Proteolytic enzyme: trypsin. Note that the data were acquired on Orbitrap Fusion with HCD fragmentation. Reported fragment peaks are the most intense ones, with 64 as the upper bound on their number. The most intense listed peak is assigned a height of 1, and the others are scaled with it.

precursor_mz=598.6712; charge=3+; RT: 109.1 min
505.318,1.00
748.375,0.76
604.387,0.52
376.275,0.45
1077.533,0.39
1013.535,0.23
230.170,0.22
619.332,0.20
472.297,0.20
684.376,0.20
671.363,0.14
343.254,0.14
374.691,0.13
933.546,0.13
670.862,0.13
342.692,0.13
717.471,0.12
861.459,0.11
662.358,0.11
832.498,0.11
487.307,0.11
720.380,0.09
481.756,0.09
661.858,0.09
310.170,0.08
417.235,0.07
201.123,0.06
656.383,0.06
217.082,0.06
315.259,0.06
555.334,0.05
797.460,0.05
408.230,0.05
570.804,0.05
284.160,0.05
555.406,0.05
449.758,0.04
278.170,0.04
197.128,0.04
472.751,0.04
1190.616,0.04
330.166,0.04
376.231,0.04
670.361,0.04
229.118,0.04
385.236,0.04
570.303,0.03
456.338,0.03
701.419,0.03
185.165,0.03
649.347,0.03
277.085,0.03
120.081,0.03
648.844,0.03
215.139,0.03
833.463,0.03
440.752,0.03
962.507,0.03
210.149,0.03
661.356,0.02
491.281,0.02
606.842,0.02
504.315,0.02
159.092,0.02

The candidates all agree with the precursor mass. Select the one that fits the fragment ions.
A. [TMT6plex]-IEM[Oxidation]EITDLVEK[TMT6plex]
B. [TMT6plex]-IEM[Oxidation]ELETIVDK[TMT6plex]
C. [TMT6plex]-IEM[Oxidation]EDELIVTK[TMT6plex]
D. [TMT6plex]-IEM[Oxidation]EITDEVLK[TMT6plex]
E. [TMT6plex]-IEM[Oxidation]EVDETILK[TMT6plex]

A = [TMT6plex]-IEM[Oxidation]EITDLVEK[TMT6plex]. In terms of matched b and y ions, the counts are 15 for A, 8 for B, 6 for C, 12 for D and 6 for E.

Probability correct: 0.99
What each peak is: 197.128 int IT-H2O, 201.123 int DL-CO, 215.139 int IT, 217.082 int TD, 229.118 int DL, 230.170 whole tag, 277.085 int EM[Oxidation], 315.259 a(1), 330.166 int ITD, 343.254 b(1), 376.275 y(1), 472.297 b(2), 487.307 y(2)-H2O, 505.318 y(2), 555.334 b(3)-CH4SO, 604.387 y(3), 619.332 b(3), 661.858 y(9)(2+), 662.358 y(9)(2+) M+1, 684.376 b(4)-CH4SO, 717.471 y(4), 720.380 a(4), 748.375 b(4), 797.460 b(5)-CH4SO, 832.498 y(5), 833.463 a(5), 861.459 b(5), 933.546 y(6), 962.507 b(6), 1013.535 b(7)-CH4SO, 1077.533 b(7), 1190.616 b(8)